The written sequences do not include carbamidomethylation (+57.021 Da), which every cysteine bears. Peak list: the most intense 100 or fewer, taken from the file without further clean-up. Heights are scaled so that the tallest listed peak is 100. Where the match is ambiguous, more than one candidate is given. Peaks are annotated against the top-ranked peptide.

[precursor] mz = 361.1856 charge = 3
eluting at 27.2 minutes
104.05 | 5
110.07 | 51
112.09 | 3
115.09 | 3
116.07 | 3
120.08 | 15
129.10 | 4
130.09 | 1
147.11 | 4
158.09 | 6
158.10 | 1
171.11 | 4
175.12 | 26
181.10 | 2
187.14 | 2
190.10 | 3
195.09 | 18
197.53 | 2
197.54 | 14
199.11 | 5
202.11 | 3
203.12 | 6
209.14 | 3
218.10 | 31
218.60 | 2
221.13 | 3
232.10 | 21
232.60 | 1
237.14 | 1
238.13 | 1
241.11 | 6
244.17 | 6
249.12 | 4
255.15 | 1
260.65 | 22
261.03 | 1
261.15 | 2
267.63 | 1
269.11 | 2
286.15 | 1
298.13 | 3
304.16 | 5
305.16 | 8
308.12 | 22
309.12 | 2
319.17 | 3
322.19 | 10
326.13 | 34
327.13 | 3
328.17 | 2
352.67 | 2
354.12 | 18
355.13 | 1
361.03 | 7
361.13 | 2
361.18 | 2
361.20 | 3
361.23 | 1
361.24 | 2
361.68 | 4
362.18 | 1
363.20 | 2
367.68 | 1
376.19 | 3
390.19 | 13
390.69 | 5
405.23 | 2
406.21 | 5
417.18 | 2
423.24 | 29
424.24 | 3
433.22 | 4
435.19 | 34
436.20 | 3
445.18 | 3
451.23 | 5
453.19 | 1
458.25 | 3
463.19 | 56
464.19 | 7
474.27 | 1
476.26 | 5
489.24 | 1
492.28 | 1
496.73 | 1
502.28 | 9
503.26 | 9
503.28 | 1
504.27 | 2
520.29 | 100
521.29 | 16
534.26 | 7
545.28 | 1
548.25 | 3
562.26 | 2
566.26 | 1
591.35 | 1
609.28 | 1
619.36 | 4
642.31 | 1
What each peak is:
104.05 imm. M
110.07 imm. H
112.09 imm. R-NH3
120.08 imm. F
158.09 y1-NH3
171.11 int. PT-CO
175.12 y1
181.10 int. PT-H2O
195.09 b2
199.11 int. PT
209.14 int. HV-CO
221.13 int. TF-CO
232.10 b4++
232.60 b4++ 13C
237.14 int. HV
241.11 int. MH-CO
249.12 int. TF
260.65 y4++
261.15 y4++ 13C
269.11 int. MH
298.13 a3
305.16 y2-NH3
308.12 b3-H2O
309.12 b3-H2O 13C
322.19 y2
326.13 b3
327.13 b3 13C
405.23 y3-H2O
406.21 y3-NH3
423.24 y3
424.24 y3 13C
435.19 a4
436.20 a4 13C
445.18 b4-H2O
463.19 b4
464.19 b4 13C
502.28 y4-H2O
503.26 y4-NH3
503.28 y4-H2O 13C
504.27 y4-NH3 13C
520.29 y4
521.29 y4 13C
534.26 a5
562.26 b5
619.36 y5
Candidates, best first:
#1 HGMHVPTFR: 99%
Modified residues: none
Molecular formula: C48H72N16O11S
Calculated mass: 1080.5287 Da
Mass error: +5.8 ppm
Bond coverage: 7 of 8
Protein's organism: Homo sapiens
Neutral mass: 1080.535 Da
Stretches of unproven order: H1-G2

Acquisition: Species of origin: Homo sapiens. Sample conditions: strain: HEK293; material: cells; fraction: 08. Proteolysis: trypsin. Fragmentation by HCD.